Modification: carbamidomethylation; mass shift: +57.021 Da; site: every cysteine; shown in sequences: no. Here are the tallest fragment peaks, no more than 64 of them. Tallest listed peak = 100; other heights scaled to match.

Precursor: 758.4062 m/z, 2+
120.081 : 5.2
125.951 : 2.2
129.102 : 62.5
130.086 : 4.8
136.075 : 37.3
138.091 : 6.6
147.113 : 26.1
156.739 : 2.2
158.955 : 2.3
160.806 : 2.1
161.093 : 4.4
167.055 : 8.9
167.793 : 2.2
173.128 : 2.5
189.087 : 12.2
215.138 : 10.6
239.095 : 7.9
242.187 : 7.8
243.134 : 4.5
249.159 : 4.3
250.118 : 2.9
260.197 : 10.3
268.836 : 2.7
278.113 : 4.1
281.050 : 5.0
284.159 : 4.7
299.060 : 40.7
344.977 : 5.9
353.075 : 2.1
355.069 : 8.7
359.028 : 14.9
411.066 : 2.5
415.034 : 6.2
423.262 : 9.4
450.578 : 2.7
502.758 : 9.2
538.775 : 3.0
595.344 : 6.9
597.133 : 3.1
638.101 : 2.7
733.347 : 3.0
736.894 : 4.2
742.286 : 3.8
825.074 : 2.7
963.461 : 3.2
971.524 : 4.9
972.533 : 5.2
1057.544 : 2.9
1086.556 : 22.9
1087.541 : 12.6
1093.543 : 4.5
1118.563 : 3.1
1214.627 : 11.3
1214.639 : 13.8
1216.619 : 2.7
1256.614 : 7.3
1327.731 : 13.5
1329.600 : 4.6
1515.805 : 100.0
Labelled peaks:
y_1: 147.113
y_2: 260.197
y_3: 423.262
y_5: 595.344
y_8: 971.524
y_9: 1086.556
y_10: 1214.639
y_11: 1327.731
b_2: 189.087
b_10: 1093.543
b_11: 1256.614
y_1-H2O: 129.102
y_1-NH3: 130.086
y_2-H2O: 242.187
b_3-H2O: 284.159
b_9-H2O 2+: 502.758
b_10-NH3 2+: 538.775
a_2: 161.093
prec: 1515.805
Imm-Y: 136.075
y_8 isotope: 972.533
Sequence: TSLKDNVYTAYLK [near certain]
Mods: none
Intensity explained: 63%
Cleavages seen: 8 of 12
Protein: Outer membrane protein assembly factor BamB, contains PQQ-like beta-propeller repeat (SAMN05444388_10182, A0A1M6RVF6)
Measured neutral mass: 1514.798 Da

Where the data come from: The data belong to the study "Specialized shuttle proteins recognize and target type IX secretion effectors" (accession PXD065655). The sample was prepared from Flavobacterium johnsoniae. Digested with trypsin. MS used: Q Exactive Plus. Where isotope peaks gave a fragment's charge, it was converted to its singly charged m/z.